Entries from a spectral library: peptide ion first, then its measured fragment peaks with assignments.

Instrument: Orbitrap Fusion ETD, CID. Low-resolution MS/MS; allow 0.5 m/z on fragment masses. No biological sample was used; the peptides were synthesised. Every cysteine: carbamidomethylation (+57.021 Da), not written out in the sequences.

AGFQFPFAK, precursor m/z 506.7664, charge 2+
147.07,3 [y1]  218.11,4 [y2]  231.09,8  244.15,2  245.16,1  246.12,2
248.08,1 [a3]  276.05,38 [b3]  277.05,3  293.11,4  333.15,3  342.09,2
359.09,3  360.30,6  365.15,5 [y3]  369.20,5 [y6(2+)]  376.09,3 [a4]  387.13,8 [b4-NH3]
404.14,31 [b4]  405.10,5 [b4 13C]  423.24,2  432.20,1  434.32,13  440.27,2
442.78,99 [y7(2+)]  443.98,3  449.29,3  462.17,72 [y4]  463.16,13 [y4 13C]  471.22,14 [y8(2+)]
472.17,2  473.30,2  478.18,4  478.91,4  484.19,2  484.83,2
488.17,4  489.13,8  490.15,2  497.55,14 [precursor-H2O(2+)]  498.27,13  523.27,5
534.11,8 [b5-NH3]  551.18,34 [b5]  552.13,7 [b5 13C]  591.28,3 [y5-H2O]  609.23,100 [y5]  610.24,23 [y5 13C]
648.25,4 [b6]  653.33,2  720.27,5 [y6-NH3]  737.32,59 [y6]  738.33,16 [y6 13C]  768.34,2
795.27,7 [b7]  796.26,2 [b7 13C]  811.41,3  849.32,3 [b8-NH3]  866.33,27 [b8]  867.34,8
884.42,5 [y7]  885.37,2 [y7 13C]  941.36,3 [y8]  942.47,1 [y8 13C]
Estimated confidence: 0.99

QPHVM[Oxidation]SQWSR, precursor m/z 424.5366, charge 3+
198.03,1  216.10,2  224.70,2  262.11,4 [y2]  296.28,8 [b5-H2O(2+)]  297.12,1
318.77,2  332.24,1  339.52,3  340.16,2  345.15,3 [b3-H2O]  348.67,3 [b6(2+)]
367.29,2  389.60,2  390.26,1  391.35,2  392.32,1  395.00,10
395.82,3  397.32,9  403.51,5  404.19,12  405.62,3 [y6(2+)]  406.27,1
407.25,13  408.30,2  409.43,1  412.87,54 [b7(2+)]  415.40,6  416.32,1
417.86,1  418.67,100 [precursor-H2O(3+)]  440.20,1  444.17,1  448.17,22 [y3]  449.15,4 [y3 13C]
455.17,3 [y7(2+)]  496.95,3  571.29,1  576.25,1  592.18,3 [b5-NH3]  627.63,13
628.27,12  636.31,2  663.23,4 [y5]  807.31,1
Estimated confidence: 0.99